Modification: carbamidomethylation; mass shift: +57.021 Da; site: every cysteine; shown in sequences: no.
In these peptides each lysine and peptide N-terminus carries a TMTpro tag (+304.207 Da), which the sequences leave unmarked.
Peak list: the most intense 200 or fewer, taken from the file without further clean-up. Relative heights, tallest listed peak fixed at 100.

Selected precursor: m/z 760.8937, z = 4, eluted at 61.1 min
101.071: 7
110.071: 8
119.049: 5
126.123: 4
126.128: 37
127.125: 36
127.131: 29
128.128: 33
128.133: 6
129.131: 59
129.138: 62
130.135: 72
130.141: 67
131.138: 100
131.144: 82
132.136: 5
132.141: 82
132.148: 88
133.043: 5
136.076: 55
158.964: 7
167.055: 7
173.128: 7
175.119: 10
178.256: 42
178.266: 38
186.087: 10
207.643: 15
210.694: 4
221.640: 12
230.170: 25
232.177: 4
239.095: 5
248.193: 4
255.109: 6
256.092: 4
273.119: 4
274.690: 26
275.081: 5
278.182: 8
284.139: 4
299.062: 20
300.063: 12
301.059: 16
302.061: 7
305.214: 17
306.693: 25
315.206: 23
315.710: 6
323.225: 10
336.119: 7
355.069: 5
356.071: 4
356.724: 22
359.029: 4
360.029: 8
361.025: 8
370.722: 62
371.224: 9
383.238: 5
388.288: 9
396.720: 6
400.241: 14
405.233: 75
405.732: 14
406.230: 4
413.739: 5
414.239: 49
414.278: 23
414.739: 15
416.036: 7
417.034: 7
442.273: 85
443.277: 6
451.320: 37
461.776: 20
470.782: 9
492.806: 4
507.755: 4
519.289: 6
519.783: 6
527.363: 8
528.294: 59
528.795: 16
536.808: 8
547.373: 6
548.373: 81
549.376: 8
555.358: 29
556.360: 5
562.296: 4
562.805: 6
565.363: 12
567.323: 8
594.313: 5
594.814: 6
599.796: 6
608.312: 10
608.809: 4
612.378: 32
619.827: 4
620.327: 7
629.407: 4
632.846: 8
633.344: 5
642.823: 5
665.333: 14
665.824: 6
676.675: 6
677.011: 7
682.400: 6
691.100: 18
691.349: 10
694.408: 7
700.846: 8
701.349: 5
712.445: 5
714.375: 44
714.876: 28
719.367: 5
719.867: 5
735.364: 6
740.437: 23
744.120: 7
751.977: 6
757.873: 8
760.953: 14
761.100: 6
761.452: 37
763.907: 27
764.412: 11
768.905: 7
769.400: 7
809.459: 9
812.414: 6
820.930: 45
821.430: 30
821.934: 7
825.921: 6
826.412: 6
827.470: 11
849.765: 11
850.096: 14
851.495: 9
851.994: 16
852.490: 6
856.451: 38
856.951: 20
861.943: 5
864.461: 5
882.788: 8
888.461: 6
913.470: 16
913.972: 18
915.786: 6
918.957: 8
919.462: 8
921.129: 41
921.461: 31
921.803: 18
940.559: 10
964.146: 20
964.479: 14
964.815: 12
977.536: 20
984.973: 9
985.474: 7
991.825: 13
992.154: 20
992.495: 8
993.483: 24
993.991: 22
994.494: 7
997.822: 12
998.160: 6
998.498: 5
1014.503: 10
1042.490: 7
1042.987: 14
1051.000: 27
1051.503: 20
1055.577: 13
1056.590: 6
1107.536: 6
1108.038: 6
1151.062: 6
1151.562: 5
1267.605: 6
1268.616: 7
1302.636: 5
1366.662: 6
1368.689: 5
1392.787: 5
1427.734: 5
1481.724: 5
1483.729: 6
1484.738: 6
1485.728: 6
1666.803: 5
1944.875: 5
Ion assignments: [(131.138, "reporter"), (132.148, "reporter"), (442.273, "b1"), (131.144, "reporter"), (132.141, "reporter"), (405.233, "b5-H2O++"), (130.135, "reporter"), (130.141, "reporter"), (370.722, "b4++"), (129.138, "reporter"), (528.294, "b7++"), (129.131, "reporter"), (136.076, "imm. Y"), (414.239, "b5++"), (820.930, "y10++"), (714.375, "y8++"), (856.451, "y11++"), (126.128, "reporter"), (451.320, "y1"), (127.125, "reporter"), (128.128, "reporter"), (612.378, "b3"), (821.430, "y10++ isotope"), (127.131, "reporter"), (555.358, "b2"), (714.876, "y8++ isotope"), (1051.000, "y14++"), (763.907, "y9++"), (306.693, "b3++"), (993.483, "y13++"), (740.437, "b4"), (414.278, "a1"), (993.991, "y13++ isotope"), (856.951, "y11++ isotope"), (977.536, "y5"), (1051.503, "y14++ isotope"), (461.776, "b6-H2O++"), (913.972, "y12++ isotope"), (305.214, "intact tag"), (528.795, "b7++ isotope"), (913.470, "y12++"), (414.739, "b5++ isotope"), (1042.987, "y14-NH3++ isotope"), (665.333, "b9++"), (405.732, "b5-H2O++ isotope"), (1055.577, "b7"), (221.640, "b1++"), (565.363, "y2"), (827.470, "b5"), (764.412, "y9++ isotope"), (186.087, "int(GQ)"), (940.559, "b6"), (608.312, "b8++"), (984.973, "y13-NH3++"), (470.782, "b6++"), (371.224, "b4++ isotope"), (809.459, "b5-H2O"), (632.846, "y7++"), (700.846, "b10++"), (110.071, "imm. H"), (527.363, "a2"), (278.182, "b2++"), (567.323, "y6++"), (757.873, "b11++"), (101.071, "imm. Q"), (994.494, "y13++ 2nd isotope"), (1042.490, "y14-NH3++"), (694.408, "y3"), (821.934, "y10++ 2nd isotope"), (985.474, "y13-NH3++ isotope"), (812.414, "y10-NH3++"), (1151.062, "y16++"), (443.277, "b1 isotope"), (519.783, "b7-NH3++"), (519.289, "b7-H2O++"), (255.109, "int(GQS-H2O)"), (1107.536, "y15++"), (599.796, "b8-NH3++"), (1108.038, "y15++ isotope"), (128.133, "reporter"), (701.349, "b10++ isotope"), (712.445, "a4"), (133.043, "imm. C(cam)"), (275.081, "int(CN)"), (1151.562, "y16++ isotope"), (1427.734, "y8"), (132.136, "reporter"), (556.360, "b2 isotope"), (633.344, "y7++ isotope"), (406.230, "b5-H2O++ 2nd isotope"), (126.123, "reporter"), (273.119, "int(GQS)"), (608.809, "b8++ isotope"), (284.139, "int(PW)")]
Candidates, best first:
1. HLGQSLDCNANVYMRPWENK (confidence 99%)
Mods: only the fixed ones | Molecular formula: C120[13C]14H208N34[15N]4O38S2 | Precursor mass error: +5.0 ppm | Share of listed intensity explained: 66% | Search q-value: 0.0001 | Order not shown by the fragments: P16-W17

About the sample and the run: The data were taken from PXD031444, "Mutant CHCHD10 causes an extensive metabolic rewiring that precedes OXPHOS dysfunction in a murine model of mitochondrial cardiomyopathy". The sample was taken from Mus musculus. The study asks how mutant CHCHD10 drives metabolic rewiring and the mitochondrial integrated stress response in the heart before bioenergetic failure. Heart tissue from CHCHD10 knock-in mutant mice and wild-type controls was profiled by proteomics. Sample details: material: heart. Cleaved with trypsin. Acquisition: HCD on Orbitrap Fusion Lumos.